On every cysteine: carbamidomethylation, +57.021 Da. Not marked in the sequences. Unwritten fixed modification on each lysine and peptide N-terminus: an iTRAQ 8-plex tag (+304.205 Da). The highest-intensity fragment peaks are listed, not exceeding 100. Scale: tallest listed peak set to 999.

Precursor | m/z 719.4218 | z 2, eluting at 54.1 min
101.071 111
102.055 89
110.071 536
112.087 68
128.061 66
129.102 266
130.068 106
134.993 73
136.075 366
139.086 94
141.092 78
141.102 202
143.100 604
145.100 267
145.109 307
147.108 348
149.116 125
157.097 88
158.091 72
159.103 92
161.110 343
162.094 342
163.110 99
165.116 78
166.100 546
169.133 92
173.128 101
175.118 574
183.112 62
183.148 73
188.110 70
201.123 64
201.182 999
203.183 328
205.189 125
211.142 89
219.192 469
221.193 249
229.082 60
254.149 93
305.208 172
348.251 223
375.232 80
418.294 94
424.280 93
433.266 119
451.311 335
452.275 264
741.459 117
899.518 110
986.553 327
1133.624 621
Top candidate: FSSAGPVLSIR - probable, 90%
Mods: only the fixed ones | Monoisotopic mass: 1436.8294 Da | From protein: Polyadenylate-binding protein (pAbp, P21187) | Protein positions: 22-32 | Organism: Drosophila melanogaster | Order taken from the database: S3-A4, G5-L8, S9-I10
Peaks accounted for:
- y(1), 175.118
- y(10), 986.553
- b(1), 452.275
- tag ion, 305.208
- y(7), 741.459
- y(9), 899.518
- a(1), 424.280
- y(3), 375.232
- y(1)-NH3, 158.091
- R-NH3 immonium, 112.087

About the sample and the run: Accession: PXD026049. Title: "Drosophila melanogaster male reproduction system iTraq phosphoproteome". The sample derives from Drosophila melanogaster. Sample conditions: material: male reproductive system (testis, accessory gland, ejaculatory duct, ejaculatory bulb); extract: TiO2 phosphopeptide enrichment; mixed conditions: Wolbachia wMel-infected and uninfected males, 3 replicates each. The protease used was trypsin. The instrument in this experiment was Q Exactive HF; ions were fragmented by HCD.